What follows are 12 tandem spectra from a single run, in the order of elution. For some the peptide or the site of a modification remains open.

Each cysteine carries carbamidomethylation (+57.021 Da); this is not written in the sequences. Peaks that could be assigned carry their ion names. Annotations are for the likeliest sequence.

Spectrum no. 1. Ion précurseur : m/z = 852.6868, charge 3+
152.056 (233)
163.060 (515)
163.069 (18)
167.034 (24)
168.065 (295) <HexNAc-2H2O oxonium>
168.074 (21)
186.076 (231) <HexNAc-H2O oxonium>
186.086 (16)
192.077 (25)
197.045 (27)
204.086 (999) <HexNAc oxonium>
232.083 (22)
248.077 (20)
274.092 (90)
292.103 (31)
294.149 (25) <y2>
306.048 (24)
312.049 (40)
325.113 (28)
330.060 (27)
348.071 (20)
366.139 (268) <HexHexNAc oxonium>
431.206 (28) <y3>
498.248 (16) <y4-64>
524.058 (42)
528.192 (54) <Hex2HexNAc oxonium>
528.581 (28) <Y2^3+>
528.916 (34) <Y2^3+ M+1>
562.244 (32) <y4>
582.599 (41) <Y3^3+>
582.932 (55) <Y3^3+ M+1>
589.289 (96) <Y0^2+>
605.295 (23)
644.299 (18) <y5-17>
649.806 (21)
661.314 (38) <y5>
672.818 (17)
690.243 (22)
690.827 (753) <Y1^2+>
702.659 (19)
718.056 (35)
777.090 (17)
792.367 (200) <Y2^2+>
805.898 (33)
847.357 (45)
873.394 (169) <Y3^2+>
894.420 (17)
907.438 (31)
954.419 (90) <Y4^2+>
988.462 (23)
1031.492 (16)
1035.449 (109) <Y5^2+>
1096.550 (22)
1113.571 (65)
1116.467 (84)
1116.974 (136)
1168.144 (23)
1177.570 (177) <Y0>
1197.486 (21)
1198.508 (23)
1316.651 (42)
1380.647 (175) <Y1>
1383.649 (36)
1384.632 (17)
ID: NSTTLVMHM[+15.9949]K with an N-glycan of about 1378 Da, composition not settled (90%)
Precursor neutral mass: 2555.039 Da

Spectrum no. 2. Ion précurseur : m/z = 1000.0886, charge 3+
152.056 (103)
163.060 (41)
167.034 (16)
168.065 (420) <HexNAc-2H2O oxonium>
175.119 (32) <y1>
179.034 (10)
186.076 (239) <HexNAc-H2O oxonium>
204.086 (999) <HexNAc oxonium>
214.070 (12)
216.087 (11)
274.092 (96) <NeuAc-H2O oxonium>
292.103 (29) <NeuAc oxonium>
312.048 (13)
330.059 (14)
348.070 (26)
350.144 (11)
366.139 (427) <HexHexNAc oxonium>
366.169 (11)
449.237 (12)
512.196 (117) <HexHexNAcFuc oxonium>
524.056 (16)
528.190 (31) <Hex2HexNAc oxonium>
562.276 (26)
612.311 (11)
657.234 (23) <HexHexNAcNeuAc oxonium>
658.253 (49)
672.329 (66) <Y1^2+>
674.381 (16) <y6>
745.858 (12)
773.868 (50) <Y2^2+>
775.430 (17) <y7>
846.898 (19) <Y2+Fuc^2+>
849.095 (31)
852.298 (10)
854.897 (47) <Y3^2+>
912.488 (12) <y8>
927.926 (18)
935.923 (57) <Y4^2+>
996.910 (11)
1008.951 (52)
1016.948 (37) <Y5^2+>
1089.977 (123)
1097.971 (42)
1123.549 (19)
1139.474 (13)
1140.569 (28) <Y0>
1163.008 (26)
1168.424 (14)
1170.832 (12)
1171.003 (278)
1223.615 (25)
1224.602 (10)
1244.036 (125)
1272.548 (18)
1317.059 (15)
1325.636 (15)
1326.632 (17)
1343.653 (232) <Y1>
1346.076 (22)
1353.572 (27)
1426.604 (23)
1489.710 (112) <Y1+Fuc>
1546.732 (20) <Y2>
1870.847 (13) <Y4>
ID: NN[+1856.6556]HTASILDR with an M+1 precursor (90%)
Chemical formula: C117H193N21O69; Precursor neutral mass: 2997.244 Da (M+1 peak); Residues the ladder does not order: A5-D9

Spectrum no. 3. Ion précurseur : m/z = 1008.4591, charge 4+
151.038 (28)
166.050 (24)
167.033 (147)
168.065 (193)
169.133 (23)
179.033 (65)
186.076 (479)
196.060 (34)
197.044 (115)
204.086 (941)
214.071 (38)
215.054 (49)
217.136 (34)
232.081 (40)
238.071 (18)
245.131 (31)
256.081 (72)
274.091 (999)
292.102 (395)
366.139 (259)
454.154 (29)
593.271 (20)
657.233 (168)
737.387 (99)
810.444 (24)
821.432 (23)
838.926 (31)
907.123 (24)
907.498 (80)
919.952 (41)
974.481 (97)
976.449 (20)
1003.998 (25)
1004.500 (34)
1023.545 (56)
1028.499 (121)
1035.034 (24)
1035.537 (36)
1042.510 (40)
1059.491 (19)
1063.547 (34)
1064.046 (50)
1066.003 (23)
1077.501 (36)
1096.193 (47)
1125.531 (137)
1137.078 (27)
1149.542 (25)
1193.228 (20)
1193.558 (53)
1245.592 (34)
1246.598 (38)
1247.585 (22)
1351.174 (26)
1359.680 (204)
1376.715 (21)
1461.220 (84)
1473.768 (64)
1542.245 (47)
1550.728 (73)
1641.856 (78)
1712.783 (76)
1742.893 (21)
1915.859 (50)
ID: no confident match
Precursor neutral mass: 4029.807 Da

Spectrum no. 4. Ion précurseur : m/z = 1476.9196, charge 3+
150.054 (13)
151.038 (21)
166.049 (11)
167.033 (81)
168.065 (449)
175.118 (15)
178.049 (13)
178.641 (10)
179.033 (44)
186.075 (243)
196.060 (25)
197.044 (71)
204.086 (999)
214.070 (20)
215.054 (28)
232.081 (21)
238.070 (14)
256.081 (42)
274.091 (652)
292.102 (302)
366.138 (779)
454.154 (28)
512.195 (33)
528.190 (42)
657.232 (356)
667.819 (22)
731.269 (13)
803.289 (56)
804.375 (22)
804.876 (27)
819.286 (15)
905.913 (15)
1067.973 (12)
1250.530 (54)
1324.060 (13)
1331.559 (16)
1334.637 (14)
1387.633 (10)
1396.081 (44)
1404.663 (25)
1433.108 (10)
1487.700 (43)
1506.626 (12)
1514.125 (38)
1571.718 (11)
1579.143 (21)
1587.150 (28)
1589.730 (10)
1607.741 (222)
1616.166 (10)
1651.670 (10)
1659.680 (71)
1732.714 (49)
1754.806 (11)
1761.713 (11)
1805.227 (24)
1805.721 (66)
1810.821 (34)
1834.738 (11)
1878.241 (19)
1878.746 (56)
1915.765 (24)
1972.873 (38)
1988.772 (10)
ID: no reliable match
Precursor neutral mass: 4427.737 Da

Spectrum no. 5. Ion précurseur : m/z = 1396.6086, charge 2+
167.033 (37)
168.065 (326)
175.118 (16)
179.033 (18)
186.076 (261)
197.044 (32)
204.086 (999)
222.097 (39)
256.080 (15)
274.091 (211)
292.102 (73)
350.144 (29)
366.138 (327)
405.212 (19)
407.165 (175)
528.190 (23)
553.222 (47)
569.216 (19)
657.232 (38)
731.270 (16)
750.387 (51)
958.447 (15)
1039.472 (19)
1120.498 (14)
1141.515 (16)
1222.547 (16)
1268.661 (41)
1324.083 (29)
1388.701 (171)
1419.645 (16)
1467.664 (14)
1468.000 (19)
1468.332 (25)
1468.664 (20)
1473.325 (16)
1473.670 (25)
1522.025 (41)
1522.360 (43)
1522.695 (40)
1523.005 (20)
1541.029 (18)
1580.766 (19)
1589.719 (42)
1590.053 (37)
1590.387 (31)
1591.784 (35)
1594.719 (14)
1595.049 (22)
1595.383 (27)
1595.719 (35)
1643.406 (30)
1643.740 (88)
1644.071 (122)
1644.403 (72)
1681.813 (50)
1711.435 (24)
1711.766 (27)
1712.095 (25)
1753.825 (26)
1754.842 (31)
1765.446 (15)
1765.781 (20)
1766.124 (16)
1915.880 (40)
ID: not identified
Precursor neutral mass: 2791.203 Da

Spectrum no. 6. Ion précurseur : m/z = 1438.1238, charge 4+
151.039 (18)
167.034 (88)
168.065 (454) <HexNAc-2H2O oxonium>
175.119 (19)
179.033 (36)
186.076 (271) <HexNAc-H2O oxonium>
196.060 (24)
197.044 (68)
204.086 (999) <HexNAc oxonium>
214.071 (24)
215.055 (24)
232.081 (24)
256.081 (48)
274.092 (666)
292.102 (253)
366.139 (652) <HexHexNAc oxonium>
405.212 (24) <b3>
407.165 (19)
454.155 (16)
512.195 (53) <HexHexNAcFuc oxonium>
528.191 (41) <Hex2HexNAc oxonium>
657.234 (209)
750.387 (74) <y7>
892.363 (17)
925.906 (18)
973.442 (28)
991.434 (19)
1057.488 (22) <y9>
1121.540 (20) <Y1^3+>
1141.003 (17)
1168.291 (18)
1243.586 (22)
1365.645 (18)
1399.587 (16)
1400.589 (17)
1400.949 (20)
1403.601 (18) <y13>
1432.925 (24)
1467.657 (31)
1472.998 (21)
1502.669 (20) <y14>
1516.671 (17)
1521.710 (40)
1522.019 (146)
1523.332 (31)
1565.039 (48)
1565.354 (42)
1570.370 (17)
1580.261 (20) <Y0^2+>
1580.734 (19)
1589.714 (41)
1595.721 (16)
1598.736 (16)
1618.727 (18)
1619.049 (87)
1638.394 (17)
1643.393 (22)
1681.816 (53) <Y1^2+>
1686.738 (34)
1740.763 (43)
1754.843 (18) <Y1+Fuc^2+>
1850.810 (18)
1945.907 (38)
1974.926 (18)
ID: YIQVVYLHNNNISVVGSSDFCPPGHNTK, glycosylated (about 2588 Da of glycan, composition uncertain), taking the precursor as the M+2 isotope peak (90%)
Precursor neutral mass: 5748.466 Da

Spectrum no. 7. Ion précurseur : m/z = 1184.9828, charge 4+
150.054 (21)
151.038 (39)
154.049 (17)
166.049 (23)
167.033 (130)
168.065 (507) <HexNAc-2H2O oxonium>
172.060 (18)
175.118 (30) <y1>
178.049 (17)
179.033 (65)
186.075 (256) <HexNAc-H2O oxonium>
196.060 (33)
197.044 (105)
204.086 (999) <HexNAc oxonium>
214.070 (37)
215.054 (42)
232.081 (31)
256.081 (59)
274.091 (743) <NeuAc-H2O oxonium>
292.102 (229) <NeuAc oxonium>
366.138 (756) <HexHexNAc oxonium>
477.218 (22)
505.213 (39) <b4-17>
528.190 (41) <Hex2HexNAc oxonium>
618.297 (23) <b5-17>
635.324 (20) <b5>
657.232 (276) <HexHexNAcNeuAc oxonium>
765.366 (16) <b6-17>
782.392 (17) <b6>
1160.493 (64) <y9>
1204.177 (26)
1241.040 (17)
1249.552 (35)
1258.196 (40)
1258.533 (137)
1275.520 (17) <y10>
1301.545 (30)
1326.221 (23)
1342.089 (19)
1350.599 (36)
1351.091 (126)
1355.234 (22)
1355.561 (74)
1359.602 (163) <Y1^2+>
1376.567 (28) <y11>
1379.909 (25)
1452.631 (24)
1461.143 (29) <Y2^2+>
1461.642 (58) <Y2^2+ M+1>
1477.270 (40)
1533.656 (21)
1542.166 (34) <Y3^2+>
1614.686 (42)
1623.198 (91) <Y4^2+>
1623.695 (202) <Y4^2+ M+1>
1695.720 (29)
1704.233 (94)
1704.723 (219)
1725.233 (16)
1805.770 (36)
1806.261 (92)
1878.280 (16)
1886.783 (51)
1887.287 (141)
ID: QQQHLFGSNVTDCSGNFCLFR plus an N-glycan near 2222 Da; its composition is open (90%)
Precursor neutral mass: 4735.902 Da

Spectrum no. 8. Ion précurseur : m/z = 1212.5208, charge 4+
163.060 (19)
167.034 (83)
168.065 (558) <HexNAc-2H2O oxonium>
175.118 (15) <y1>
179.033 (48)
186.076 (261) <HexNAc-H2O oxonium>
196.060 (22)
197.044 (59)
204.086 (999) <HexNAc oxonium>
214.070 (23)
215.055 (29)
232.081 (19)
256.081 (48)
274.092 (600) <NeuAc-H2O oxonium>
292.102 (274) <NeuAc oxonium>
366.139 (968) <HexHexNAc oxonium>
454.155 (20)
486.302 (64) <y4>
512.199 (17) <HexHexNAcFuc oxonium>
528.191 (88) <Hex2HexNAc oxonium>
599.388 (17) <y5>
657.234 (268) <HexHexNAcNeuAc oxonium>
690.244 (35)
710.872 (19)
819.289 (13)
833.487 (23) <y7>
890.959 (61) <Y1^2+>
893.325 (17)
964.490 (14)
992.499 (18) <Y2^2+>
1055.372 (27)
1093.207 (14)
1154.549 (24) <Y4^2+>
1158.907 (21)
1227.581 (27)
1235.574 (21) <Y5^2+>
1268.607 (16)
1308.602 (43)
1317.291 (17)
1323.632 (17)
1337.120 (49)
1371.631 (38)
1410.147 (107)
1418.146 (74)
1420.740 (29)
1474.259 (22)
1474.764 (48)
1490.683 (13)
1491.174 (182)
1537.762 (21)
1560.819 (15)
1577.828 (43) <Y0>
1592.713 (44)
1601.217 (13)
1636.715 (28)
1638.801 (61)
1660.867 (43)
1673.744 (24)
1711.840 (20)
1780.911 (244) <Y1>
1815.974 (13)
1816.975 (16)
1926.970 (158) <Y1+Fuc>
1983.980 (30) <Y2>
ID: MIENGSLSFLPTLR plus an N-glycan near 3268 Da; its composition is open, taking the precursor as the M+1 isotope peak (90%)
Precursor neutral mass: 4846.054 Da

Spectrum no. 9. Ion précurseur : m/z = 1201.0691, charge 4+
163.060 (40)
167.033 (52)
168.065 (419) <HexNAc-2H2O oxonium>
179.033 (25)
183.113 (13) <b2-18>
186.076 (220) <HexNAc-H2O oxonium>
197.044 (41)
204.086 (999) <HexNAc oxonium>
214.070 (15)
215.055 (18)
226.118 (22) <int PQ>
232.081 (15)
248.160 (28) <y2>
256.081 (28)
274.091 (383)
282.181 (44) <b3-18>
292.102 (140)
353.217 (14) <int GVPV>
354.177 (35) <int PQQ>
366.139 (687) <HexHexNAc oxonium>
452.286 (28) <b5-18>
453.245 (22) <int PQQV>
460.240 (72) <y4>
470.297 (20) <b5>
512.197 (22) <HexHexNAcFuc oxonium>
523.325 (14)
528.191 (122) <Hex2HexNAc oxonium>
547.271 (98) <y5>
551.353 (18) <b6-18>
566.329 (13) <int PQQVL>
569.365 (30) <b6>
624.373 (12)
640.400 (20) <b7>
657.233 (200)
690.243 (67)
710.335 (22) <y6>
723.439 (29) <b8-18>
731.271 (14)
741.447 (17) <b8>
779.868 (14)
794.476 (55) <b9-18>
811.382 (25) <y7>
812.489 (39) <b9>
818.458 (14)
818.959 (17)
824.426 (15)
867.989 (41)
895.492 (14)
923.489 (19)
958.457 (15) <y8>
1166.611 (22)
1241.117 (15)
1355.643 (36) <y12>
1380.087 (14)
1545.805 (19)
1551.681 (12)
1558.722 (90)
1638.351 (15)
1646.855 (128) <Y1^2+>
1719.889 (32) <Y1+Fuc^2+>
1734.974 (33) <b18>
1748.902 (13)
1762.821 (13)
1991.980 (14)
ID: VTVLGVATAPQQVLSNGVPVSNFTYSPDTK plus an N-glycan near 1712 Da; its composition is open (90%)
Precursor neutral mass: 4800.247 Da

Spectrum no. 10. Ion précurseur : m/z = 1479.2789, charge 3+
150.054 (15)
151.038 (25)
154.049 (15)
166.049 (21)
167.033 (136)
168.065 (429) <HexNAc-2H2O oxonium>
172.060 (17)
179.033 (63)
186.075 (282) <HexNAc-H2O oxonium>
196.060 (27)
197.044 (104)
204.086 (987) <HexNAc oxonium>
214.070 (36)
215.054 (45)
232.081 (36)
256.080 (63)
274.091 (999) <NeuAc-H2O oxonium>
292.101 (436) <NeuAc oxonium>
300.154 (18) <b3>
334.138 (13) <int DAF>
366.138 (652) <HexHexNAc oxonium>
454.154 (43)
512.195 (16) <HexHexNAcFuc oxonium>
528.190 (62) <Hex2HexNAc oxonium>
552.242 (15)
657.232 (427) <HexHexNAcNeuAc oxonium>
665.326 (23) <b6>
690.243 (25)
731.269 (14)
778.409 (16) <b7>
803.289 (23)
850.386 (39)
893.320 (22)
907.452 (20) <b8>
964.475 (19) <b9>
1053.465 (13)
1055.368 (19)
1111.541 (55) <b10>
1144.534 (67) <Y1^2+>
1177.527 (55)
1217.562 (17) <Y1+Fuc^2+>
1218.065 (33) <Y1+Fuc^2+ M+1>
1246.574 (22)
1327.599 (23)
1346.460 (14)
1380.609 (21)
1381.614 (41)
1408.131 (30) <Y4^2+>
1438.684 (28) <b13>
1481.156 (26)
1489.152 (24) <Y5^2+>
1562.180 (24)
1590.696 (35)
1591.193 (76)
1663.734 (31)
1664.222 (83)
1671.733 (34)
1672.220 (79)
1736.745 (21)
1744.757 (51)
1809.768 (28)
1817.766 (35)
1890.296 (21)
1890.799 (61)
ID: LDAFFALEGFPTEPN[+2350.8304]SSSR (90%)
Chemical formula: C184H283N29O96; Precursor neutral mass: 4434.815 Da; Residues the ladder does not order: L1-A3, F4-A6, P11-E13, P14-R19

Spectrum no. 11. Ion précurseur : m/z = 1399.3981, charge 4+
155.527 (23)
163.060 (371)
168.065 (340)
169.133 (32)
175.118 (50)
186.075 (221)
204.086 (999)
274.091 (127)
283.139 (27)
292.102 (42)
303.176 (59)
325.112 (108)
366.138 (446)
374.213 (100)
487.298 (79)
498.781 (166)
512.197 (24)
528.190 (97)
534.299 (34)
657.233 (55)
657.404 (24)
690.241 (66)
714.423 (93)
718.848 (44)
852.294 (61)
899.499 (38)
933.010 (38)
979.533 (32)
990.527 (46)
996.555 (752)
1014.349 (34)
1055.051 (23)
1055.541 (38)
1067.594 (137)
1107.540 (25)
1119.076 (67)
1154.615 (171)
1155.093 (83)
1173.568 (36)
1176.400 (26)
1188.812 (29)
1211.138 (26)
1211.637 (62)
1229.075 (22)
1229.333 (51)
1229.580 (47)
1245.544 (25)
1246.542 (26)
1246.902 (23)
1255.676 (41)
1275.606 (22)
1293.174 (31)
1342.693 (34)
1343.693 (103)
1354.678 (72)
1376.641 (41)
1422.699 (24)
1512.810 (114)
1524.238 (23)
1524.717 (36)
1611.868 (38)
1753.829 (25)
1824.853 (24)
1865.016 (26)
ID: unassigned
Precursor neutral mass: 5593.563 Da

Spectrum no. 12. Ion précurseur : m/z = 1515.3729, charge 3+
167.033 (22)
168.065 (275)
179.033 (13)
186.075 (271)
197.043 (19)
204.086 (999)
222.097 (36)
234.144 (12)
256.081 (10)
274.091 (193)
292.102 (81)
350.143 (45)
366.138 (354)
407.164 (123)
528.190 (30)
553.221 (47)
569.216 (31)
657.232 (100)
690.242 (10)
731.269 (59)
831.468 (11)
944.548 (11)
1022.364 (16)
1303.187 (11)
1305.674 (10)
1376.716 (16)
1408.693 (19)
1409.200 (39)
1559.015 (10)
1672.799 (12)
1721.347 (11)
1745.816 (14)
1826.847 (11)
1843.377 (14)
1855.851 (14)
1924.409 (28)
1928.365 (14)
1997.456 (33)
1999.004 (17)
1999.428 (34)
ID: none found
Precursor neutral mass: 4543.097 Da

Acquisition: Protease: trypsin. Fragmentation = HCD.